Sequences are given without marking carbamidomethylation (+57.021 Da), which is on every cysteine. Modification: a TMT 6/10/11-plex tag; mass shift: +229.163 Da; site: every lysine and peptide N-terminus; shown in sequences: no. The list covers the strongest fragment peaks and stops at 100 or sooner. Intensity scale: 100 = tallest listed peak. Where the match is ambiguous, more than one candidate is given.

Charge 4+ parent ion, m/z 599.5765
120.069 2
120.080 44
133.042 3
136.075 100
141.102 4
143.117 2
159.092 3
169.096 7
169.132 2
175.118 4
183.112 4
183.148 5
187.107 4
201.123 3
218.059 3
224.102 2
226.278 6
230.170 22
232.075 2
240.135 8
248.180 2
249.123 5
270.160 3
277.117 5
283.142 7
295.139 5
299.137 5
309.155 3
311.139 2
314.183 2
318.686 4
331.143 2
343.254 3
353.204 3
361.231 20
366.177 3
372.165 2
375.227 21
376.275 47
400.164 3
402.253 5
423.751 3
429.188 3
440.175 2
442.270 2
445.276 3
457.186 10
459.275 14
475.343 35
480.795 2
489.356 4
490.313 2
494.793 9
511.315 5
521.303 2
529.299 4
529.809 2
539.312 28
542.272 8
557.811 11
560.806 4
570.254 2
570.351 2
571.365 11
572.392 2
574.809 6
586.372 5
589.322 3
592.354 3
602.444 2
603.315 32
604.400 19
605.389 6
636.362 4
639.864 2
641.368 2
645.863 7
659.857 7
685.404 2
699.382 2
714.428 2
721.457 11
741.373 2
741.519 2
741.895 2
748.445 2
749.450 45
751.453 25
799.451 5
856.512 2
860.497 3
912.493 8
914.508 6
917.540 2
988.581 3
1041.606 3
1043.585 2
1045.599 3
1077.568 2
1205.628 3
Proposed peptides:
1. ATHPIPAACGIYYFEVK, probability 0.99
Mods: only the fixed ones
Molecular formula: C107[13C]8H173N23[15N]2O28S
Precursor mass error: -1.8 ppm
Share of listed intensity explained: 71%
Bonds covered: 14 of 16
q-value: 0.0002
Neutral mass: 2394.277 Da
Fragment annotation: y1 = 376.275, y2 = 475.343, y4 = 751.453, y5 = 914.508, y6 = 1077.568, b2 = 402.253, b3 = 539.312, b3^2 = 270.160, b4 = 636.362, b4^2 = 318.686, b5 = 749.450, b5^2 = 375.227, b6^2 = 423.751, b7 = 917.540, b7^2 = 459.275, b8 = 988.581, b8^2 = 494.793, b9^2 = 574.809, b10 = 1205.628, b10^2 = 603.315, b11^2 = 659.857, y3-18 = 586.372, b3-18 = 521.303, a3 = 511.315, a5 = 721.457, int(PA-28) = 141.102, int(PA) = 169.096, int(CG) = 218.059, int(AC) = 232.075, int(PAA) = 240.135, int(FE-28) = 249.123, int(FE) = 277.117, int(YF-28) = 283.142, int(YF) = 311.139, int(CGI) = 331.143, int(PAAC) = 400.164, int(PAACG) = 457.186, imm(F) = 120.080, imm(C(cam)) = 133.042, imm(Y) = 136.075, cleaved tag = 230.170

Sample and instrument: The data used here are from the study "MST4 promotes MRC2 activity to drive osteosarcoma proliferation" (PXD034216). Sample from Homo sapiens. Sample details: strain: SaOS-2; material: osteosarcoma cells; tmt mix: MST4 overexpression and empty vector control, three replicates each. Digestion protease: trypsin. Fragmentation by HCD; spectra measured on Orbitrap Fusion.